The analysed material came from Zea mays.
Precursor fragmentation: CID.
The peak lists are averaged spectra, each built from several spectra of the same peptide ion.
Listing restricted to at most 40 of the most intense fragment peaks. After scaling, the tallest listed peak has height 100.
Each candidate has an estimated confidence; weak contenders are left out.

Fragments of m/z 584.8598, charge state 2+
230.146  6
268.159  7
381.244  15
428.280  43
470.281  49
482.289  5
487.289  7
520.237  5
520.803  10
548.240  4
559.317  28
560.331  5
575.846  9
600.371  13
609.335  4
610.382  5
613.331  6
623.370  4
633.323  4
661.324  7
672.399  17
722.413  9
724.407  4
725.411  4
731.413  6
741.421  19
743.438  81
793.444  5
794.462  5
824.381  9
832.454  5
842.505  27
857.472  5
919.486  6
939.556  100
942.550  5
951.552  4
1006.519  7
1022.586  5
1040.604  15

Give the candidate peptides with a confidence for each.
{"KTPVALMPIAK": "confident, 99%"}

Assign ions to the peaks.
b2 = 230.146, int. PVA = 268.159, int. PVAL = 381.244, y4 = 428.280, y9 2+ = 470.281, y10 2+ = 520.803, y5 = 559.317, precursor-H2O 2+ = 575.846, int. PVALMP = 609.335, b6 = 610.382, y6 = 672.399, b7 = 741.421, y7 = 743.438, y8 = 842.505, y9 = 939.556, b9 = 951.552, b10 = 1022.586, y10 = 1040.604

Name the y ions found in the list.
y4, y5, y6, y7, y8, y9 and y10.

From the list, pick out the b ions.
b2, b6, b7, b9 and b10.